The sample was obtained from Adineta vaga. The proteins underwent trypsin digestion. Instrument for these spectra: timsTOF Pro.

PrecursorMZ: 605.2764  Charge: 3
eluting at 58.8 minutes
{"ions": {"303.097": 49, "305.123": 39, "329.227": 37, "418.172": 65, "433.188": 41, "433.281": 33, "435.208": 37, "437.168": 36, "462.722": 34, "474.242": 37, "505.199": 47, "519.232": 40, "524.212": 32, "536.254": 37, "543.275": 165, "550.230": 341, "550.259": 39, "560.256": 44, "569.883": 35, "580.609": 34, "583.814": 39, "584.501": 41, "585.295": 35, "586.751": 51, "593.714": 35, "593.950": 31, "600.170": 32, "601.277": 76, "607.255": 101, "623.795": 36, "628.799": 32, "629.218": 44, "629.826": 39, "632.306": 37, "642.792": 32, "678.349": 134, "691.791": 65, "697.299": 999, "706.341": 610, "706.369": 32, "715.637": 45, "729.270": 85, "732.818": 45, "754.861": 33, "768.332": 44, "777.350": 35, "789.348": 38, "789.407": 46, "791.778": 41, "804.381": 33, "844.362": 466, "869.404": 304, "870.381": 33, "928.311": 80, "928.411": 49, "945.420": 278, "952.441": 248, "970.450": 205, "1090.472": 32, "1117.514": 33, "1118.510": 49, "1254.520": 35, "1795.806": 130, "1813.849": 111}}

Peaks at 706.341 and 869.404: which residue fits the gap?
A residue mass of 163.063, that of tyrosine (Y), matches the observed gap of 163.063.

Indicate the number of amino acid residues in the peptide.
14 residues in total.

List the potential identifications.
KIGDEYYTFFDQC(+57.02)K
Confidence in the match: very strong, 99%

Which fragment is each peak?
y3-NH3 (418.172), y3 (435.208), b5 (543.275), y4 (550.230), b9-H2O(2+) (550.259), b10-H2O(2+) (623.795), a6 (678.349), y10-H2O(2+) (691.791), y5 (697.299), b6 (706.341), y6 (844.362), b7 (869.404), y7 (945.420), b8-H2O (952.441), b8 (970.450), y8-H2O (1090.472), b9 (1117.514), y9-NH3 (1254.520)